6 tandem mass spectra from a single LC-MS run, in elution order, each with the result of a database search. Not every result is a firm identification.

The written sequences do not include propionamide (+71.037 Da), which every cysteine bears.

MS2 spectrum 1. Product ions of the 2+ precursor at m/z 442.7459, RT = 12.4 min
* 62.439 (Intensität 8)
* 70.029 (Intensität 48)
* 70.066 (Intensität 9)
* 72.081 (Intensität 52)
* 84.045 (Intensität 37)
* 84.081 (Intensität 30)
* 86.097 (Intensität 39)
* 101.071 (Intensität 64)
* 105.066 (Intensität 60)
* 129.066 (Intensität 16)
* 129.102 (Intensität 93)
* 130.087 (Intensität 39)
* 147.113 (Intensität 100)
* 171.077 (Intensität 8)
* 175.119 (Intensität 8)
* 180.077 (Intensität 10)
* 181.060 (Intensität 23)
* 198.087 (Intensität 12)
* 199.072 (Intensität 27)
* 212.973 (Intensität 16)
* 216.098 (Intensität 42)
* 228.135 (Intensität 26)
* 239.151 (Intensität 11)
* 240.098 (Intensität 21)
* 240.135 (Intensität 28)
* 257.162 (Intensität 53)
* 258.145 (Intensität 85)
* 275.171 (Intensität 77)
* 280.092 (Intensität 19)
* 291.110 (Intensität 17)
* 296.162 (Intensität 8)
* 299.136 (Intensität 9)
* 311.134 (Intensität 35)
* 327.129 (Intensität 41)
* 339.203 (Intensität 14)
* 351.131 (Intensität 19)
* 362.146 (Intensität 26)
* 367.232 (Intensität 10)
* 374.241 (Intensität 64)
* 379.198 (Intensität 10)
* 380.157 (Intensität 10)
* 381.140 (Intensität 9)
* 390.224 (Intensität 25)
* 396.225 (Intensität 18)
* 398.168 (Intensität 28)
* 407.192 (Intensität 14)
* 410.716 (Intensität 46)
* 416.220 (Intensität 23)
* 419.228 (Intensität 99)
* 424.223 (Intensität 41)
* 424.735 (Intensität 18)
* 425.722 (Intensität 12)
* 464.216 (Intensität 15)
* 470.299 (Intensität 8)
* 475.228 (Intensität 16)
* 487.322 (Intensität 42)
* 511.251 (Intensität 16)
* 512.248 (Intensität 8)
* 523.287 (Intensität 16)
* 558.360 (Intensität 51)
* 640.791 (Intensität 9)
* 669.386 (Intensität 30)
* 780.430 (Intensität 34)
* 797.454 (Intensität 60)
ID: SQQ[-17.0265]ALVQK
Probability: 0.75
What each peak is:
| m/z | ion |
|---|---|
| 147.113 | y1 |
| 275.171 | y2 |
| 374.241 | y3 |
| 487.322 | y4 |
| 558.360 | y5 |
| 669.386 | y6 |
| 797.454 | y7 |
| 216.098 | b2 |
| 327.129 | b3 |
| 398.168 | b4 |
| 511.251 | b5 |
| 129.102 | y1-18 |
| 130.087 | y1-17 |
| 257.162 | y2-18 |
| 258.145 | y2-17 |
| 470.299 | y4-17 |
| 780.430 | y7-17 |
| 198.087 | b2-18 |
| 199.072 | b2-17 |
| 380.157 | b4-18 |
| 381.140 | b4-17 |
| 299.136 | a3 |
| 228.135 | int VQ |
| 240.098 | int QQ[-17.0265] |
| 296.162 | int Q[-17.0265]AL |
| 311.134 | int QQ[-17.0265]A |
| 424.223 | int QQ[-17.0265]AL |
| 72.081 | imm(V) |
| 84.045 | imm(Q-17) |
| 84.081 | imm(K-17) |
| 86.097 | imm(L/I) |
| 101.071 | imm(Q) |

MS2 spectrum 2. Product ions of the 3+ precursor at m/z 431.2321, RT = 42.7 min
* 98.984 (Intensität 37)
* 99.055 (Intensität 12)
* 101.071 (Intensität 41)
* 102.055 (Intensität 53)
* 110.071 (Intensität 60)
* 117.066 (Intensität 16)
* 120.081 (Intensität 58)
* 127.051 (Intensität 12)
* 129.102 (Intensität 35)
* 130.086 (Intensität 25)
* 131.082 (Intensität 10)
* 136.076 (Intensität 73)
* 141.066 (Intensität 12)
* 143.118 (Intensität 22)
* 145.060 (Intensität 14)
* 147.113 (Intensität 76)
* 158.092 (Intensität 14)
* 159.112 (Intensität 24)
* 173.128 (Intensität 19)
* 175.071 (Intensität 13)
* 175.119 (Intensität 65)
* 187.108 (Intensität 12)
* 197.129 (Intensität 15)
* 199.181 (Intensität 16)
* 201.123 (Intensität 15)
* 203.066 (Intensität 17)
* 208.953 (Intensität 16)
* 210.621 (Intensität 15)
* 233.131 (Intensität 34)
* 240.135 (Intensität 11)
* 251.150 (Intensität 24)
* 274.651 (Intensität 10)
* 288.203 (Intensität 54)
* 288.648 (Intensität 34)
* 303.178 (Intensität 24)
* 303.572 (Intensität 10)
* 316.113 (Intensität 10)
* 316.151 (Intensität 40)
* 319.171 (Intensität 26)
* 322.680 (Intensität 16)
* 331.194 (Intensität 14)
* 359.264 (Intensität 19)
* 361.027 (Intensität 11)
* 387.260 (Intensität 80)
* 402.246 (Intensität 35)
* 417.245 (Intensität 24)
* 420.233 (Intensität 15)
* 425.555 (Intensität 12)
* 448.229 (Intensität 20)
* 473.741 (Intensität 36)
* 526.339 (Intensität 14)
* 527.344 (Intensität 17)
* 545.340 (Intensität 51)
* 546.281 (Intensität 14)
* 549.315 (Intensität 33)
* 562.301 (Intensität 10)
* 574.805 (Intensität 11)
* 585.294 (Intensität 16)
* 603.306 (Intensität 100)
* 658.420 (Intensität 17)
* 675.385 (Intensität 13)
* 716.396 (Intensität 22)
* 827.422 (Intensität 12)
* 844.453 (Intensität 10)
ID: GS[-18.0106]ALHQLGEELR
Probability: 0.75
What each peak is:
| m/z | ion |
|---|---|
| 175.119 | y1 |
| 288.203 | y2 |
| 417.245 | y3 |
| 546.281 | y4 |
| 603.306 | y5 |
| 716.396 | y6 |
| 844.453 | y7 |
| 127.051 | b2 |
| 448.229 | b5 |
| 288.648 | b6^2+ |
| 158.092 | y1-17 |
| 585.294 | y5-18 |
| 827.422 | y7-17 |
| 574.805 | y10-17^2+ |
| 99.055 | a2 |
| 420.233 | a5 |
| 425.555 | parent-17^3+ |
| 316.113 | int GEE |
| 101.071 | imm(Q) |
| 102.055 | imm(E) |
| 110.071 | imm(H) |

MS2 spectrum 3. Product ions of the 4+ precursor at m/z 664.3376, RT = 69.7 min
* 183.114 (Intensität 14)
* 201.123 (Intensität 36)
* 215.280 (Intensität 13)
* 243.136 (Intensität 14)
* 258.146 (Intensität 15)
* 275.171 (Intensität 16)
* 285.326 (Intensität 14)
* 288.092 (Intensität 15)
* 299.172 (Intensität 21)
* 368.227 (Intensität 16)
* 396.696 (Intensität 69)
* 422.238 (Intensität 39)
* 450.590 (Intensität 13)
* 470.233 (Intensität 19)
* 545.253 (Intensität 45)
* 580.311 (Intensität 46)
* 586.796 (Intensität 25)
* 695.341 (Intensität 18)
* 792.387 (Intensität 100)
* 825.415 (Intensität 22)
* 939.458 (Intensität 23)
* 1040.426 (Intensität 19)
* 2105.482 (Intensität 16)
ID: KLTAQEACAQGLVTEVFPDGTFQK selected as M+2
Probability: 0.85
What each peak is:
| m/z | ion |
|---|---|
| 275.171 | y2 |
| 422.238 | y3 |
| 580.311 | y5 |
| 695.341 | y6 |
| 792.387 | y7 |
| 396.696 | y7^2+ |
| 939.458 | y8 |
| 470.233 | y8^2+ |
| 586.796 | b11^2+ |
| 258.146 | y2-17 |
| 183.114 | int VT-18 |
| 201.123 | int VT |
| 299.172 | int QGL |

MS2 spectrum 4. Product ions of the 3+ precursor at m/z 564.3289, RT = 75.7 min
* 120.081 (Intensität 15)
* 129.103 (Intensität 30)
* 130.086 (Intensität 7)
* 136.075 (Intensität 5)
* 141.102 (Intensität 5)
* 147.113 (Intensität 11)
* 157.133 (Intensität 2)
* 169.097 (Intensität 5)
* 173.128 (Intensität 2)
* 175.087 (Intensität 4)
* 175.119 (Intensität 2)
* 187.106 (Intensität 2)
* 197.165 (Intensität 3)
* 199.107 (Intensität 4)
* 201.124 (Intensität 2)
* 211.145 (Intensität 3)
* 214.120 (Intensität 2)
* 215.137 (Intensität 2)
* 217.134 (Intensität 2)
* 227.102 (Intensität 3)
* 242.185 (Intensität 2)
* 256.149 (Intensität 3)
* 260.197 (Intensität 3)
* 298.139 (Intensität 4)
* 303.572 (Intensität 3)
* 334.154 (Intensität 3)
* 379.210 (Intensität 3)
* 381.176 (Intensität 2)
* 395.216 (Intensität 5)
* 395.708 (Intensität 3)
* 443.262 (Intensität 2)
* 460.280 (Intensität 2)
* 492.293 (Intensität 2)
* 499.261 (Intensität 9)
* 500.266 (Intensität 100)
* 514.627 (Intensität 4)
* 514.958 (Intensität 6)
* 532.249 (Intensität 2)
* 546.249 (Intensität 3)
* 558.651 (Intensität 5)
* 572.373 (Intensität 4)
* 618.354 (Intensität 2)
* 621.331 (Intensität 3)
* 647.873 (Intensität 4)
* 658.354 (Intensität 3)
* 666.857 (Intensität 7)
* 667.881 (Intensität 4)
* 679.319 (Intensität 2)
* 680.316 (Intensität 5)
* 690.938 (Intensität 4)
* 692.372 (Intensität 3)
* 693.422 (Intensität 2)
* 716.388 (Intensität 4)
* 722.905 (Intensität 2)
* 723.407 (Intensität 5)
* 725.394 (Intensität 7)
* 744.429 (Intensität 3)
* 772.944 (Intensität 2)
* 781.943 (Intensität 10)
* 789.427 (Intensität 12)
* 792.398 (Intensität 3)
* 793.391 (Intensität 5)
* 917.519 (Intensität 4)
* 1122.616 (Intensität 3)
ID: KLDVLSNDLVVNVLK plus a sodium ion in place of a proton (+21.982 Da), site not determined
Probability: 0.90
What each peak is:
| m/z | ion |
|---|---|
| 147.113 | y1 |
| 260.197 | y2 |
| 572.373 | y5 |
| 1122.616 | y10 |
| 618.354 | y11^2+ |
| 667.881 | y12^2+ |
| 725.394 | y13^2+ |
| 781.943 | y14^2+ |
| 242.185 | b2 |
| 666.857 | b12^2+ |
| 716.388 | b13^2+ |
| 772.944 | b14^2+ |
| 129.103 | y1-18 |
| 130.086 | y1-17 |
| 658.354 | b12-17^2+ |
| 558.651 | parent-17^3+ |

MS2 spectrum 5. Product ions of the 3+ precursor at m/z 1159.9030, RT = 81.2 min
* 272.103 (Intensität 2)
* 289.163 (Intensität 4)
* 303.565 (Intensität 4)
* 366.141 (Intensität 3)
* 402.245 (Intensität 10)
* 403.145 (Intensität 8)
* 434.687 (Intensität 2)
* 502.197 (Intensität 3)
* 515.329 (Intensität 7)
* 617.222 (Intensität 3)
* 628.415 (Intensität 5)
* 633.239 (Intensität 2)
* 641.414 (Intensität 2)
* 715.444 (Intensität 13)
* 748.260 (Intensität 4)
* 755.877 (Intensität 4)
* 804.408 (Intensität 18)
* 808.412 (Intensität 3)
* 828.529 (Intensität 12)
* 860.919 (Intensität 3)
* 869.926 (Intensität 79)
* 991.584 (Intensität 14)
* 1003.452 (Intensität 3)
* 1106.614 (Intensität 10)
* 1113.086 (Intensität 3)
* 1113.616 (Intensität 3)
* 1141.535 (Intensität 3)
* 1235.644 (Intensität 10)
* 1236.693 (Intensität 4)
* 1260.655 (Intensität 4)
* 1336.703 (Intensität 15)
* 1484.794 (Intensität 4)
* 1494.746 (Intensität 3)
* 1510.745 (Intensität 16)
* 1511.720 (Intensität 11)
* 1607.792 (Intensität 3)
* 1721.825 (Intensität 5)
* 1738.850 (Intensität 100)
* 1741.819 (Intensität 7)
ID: unassigned

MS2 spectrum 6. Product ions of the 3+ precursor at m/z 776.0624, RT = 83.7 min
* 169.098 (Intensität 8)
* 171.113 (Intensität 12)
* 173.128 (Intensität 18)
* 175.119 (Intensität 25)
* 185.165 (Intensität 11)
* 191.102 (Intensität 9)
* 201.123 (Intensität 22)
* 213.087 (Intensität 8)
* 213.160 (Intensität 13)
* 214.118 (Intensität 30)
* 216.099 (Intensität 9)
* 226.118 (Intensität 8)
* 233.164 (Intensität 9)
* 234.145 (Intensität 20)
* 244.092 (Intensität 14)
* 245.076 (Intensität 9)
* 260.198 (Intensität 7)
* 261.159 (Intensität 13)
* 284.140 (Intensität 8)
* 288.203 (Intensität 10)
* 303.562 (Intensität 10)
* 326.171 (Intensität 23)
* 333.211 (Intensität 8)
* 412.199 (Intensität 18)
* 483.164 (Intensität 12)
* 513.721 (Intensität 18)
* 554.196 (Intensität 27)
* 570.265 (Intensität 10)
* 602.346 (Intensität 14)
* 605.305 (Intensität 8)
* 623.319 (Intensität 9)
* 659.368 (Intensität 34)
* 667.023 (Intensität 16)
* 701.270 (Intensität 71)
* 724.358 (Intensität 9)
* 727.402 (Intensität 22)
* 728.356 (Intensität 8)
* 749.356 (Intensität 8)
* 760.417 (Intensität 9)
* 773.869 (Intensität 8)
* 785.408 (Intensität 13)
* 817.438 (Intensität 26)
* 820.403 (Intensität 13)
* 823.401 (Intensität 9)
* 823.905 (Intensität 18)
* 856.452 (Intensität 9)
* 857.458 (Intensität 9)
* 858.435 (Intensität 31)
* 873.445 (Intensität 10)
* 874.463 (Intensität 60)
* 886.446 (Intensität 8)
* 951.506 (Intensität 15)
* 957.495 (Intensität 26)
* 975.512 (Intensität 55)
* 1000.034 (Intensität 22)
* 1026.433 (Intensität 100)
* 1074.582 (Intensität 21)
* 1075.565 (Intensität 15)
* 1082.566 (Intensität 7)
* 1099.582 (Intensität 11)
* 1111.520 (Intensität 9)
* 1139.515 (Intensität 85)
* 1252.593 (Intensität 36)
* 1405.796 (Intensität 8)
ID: [+43.0058]-MNGHAFPLDLLVTGGTGPTAVSK
Probability: 0.55
What each peak is:
| m/z | ion |
|---|---|
| 234.145 | y2 |
| 333.211 | y3 |
| 602.346 | y6 |
| 659.368 | y7 |
| 760.417 | y8 |
| 817.438 | y9 |
| 874.463 | y10 |
| 975.512 | y11 |
| 1074.582 | y12 |
| 701.270 | b6 |
| 1026.433 | b9 |
| 513.721 | b9^2+ |
| 1139.515 | b10 |
| 570.265 | b10^2+ |
| 1252.593 | b11 |
| 856.452 | y10-18 |
| 957.495 | y11-18 |
| 171.113 | int AV |
| 173.128 | int VT-28 |
| 185.165 | int LV-28 |
| 201.123 | int VT |
| 213.160 | int LV |
| 326.171 | int PLD |
| 857.458 | y10-18 M+1 |

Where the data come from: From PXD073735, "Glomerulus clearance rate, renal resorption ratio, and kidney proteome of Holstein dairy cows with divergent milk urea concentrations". The analysed material came from Bos taurus. Recorded for this sample: strain: German Holstein; material: kidney cortex and medulla; medium: total mixed ration, 15% crude protein. Protease for the digest: trypsin. The data come from Q Exactive HF.